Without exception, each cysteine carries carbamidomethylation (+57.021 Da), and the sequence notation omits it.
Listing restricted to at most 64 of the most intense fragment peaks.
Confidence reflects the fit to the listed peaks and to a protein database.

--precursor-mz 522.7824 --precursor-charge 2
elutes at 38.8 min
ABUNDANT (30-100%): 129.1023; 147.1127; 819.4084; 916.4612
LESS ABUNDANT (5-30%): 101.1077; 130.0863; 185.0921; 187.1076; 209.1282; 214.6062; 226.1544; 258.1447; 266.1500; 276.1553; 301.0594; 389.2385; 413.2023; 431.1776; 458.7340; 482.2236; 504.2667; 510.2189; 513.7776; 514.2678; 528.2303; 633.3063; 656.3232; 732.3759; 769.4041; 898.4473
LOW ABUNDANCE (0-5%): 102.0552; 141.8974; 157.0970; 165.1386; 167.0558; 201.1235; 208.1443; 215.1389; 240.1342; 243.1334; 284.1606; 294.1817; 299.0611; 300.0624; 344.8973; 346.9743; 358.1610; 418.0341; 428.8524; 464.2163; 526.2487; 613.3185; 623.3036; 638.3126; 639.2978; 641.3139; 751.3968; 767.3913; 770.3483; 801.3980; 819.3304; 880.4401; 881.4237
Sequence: KPSVEDIEK (confidence 0.99)
Mods: none; Elemental formula: C45H77N11O17; Error: +0.3 ppm; Intensity explained: 86%; Backbone bonds with an ion: 8 of 8; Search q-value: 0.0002; Source protein: DUF1931 family protein (NAMH_0106, B9L7D5); Position in protein: 132-140; Observed mass: 1043.550 Da
Fragment matches: 147.1127 [y1] | 276.1553 [y2] | 389.2385 [y3] | 504.2667 [y4] | 633.3063 [y5] | 732.3759 [y6] | 819.4084 [y7] | 916.4612 [y8] | 458.7340 [y8^2] | 226.1544 [b2] | 656.3232 [b6] | 769.4041 [b7] | 898.4473 [b8] | 129.1023 [y1-18] | 130.0863 [y1-17] | 258.1447 [y2-18] | 801.3980 [y7-18] | 208.1443 [b2-18] | 209.1282 [b2-17] | 638.3126 [b6-18] | 639.2978 [b6-17] | 751.3968 [b7-18] | 880.4401 [b8-18] | 881.4237 [b8-17] | 101.1077 [a1] | 513.7776 [precursor-18^2] | 514.2678 [precursor-17^2] | 157.0970 [internal-PS-28] | 185.0921 [internal-PS] | 187.1076 [internal-SV] | 215.1389 [internal-IE-28] | 243.1334 [internal-IE] | 266.1500 [internal-PSV-18] | 284.1606 [internal-PSV] | 358.1610 [internal-EDI] | 413.2023 [internal-PSVE] | 431.1776 [internal-SVED] | 528.2303 [internal-PSVED] | 641.3139 [internal-PSVEDI] | 102.0552 [imm(E)]

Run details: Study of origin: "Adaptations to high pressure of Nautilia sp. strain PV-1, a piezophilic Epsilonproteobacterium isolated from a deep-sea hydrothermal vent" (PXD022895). The biological material was derived from Nautilia sp. PV-1. Proteins were proteolysed with trypsin. For these measurements the instrument was Q Exactive HF.